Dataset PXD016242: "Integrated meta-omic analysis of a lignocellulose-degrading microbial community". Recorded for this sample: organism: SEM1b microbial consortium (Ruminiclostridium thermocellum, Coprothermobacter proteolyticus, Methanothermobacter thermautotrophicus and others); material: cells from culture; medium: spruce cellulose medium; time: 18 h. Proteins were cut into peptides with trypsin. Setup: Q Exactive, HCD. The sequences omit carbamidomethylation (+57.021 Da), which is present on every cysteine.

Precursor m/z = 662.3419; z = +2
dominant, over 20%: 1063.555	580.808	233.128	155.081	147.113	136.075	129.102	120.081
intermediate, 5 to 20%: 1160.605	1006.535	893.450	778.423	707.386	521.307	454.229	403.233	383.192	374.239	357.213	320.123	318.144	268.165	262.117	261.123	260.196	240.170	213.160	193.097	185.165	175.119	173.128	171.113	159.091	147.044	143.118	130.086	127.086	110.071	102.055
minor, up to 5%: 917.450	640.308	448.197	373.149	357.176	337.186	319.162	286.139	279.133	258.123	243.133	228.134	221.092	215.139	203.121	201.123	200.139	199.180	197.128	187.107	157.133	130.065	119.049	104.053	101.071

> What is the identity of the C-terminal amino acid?
Residue: lysine (K).

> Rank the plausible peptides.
{"YPGLDAWFNLK": "99%"}

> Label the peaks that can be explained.
136.08 -> Y immonium, 120.08 -> F immonium, 155.08 -> internal PG, 580.81 -> y10++, 1063.56 -> y9, 147.11 -> y1, 129.10 -> y1-H2O, 233.13 -> a2, 383.19 -> internal PGLD, 130.09 -> y1-NH3, 521.31 -> y4, 893.45 -> y7, 778.42 -> y6, 374.24 -> y3, 318.14 -> b3, 261.12 -> b2, 268.17 -> internal PGL, 260.20 -> y2, 707.39 -> y5, 159.09 -> W immonium, 127.09 -> internal PG-CO, 1006.54 -> y8, 143.12 -> internal GL-CO, 171.11 -> internal GL, 262.12 -> internal FN, 1160.61 -> y10, 357.21 -> y3-NH3, 454.23 -> internal PGLDA, 373.15 -> internal DAW, 228.13 -> internal NL, 200.14 -> internal NL-CO, 640.31 -> internal PGLDAW, 258.12 -> internal AW, 286.14 -> internal GLD, 357.18 -> internal GLDA, 448.20 -> internal WFN

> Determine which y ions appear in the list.
y1, y2, y3, y4, y5, y6, y7, y8, y9 and y10.

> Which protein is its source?
Enolase (eno, A3DBQ5, Acetivibrio thermocellus), residues 421 to 431.

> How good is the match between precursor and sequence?
The expected m/z is 662.3402, making the error +2.5 ppm.